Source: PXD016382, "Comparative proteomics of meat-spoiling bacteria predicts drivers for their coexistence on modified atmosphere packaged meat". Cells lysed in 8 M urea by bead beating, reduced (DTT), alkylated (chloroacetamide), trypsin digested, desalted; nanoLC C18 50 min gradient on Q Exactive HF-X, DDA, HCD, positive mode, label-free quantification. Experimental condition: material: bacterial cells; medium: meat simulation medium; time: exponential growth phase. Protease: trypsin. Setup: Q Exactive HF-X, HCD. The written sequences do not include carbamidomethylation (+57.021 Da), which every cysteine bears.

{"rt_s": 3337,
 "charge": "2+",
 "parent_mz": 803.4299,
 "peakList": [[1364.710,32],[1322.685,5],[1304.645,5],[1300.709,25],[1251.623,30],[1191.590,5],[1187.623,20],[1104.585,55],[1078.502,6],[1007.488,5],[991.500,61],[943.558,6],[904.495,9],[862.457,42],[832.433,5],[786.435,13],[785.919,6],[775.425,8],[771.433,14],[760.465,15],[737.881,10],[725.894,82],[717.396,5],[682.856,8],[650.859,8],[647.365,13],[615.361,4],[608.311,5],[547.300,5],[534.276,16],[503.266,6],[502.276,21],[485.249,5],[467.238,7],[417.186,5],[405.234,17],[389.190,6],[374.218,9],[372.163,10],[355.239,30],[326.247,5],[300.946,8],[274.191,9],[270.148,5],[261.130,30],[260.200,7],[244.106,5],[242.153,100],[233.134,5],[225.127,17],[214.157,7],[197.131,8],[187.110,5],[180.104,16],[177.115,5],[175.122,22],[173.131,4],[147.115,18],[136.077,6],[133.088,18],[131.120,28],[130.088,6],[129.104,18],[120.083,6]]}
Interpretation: LQLM(+15.99)IESQLEMVR
Reliability: 99%
Mods: oxidation on M4 | Calculated monoisotopic mass: 1604.8266 Da | Cleavages seen: 11 of 12 | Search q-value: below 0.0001 | Measured neutral mass: 1604.845 Da | Residues whose order the peaks leave open: L1-Q2
Fragment assignments: 175.122 y1 | 214.157 a2 | 225.127 b2-NH3 | 233.134 internal-LM(+15.99)-CO | 242.153 b2 | 261.130 internal-LM(+15.99) | 274.191 y2 | 355.239 b3 | 374.218 internal-LM(+15.99)I | 389.190 internal-QLM(+15.99) | 405.234 y3 | 485.249 b4-NH3 | 502.276 b4 | 534.276 y4 | 615.361 b5 | 647.365 y5 | 650.859 y11-CH4SO^2+ | 682.856 y11^2+ | 737.881 y12-H2O^2+ | 771.433 prec-CH4SO^2+ | 775.425 y6 | 862.457 y7 | 991.500 y8 | 1104.585 y9 | 1187.623 y10-CH4SO | 1251.623 y10 | 1300.709 y11-CH4SO | 1364.710 y11